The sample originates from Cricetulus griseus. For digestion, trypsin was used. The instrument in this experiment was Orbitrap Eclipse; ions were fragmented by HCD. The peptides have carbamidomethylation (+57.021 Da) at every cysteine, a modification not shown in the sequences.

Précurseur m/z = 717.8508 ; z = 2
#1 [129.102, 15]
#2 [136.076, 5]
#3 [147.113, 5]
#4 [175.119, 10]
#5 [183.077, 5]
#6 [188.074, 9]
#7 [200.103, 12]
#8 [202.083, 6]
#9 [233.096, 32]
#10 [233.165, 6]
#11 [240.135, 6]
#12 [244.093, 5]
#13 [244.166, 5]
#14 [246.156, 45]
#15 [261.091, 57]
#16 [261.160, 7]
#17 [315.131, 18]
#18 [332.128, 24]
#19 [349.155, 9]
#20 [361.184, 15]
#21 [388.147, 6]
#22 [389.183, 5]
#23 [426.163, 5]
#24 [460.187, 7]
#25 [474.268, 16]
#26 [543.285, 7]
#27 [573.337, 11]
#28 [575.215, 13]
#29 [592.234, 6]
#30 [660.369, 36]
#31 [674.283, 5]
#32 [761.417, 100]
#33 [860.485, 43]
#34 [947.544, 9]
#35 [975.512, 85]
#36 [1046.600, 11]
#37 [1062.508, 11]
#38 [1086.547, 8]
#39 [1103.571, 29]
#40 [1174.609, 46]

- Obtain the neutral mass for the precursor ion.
  The calculation (m/z − 1.00728) × 2 returns 1433.687 Da.

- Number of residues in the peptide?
  Length: 13 residues.

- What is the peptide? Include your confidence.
  MEAQDVTSVIDAR
ID confidence: confident

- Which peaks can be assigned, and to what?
  175.119 is y1; 200.103 is int AQ; 233.096 is a2; 244.093 is int QD; 246.156 is y2; 261.091 is b2; 315.131 is int AQD; 332.128 is b3; 361.184 is y3; 460.187 is b4; 474.268 is y4; 543.285 is y10-H2O 2+; 573.337 is y5; 575.215 is b5; 660.369 is y6; 674.283 is b6; 761.417 is y7; 860.485 is y8; 975.512 is y9; 1086.547 is y10-NH3; 1103.571 is y10; 1174.609 is y11

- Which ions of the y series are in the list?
  y1, y2, y3, y4, y5, y6, y7, y8, y9, y10 and y11.

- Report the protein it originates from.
  U3 small nucleolar RNA-associated protein 25 homolog (Utp25, A0A8C2QLE2), residues 580 to 592 (not unique: other genes encoding it, 1).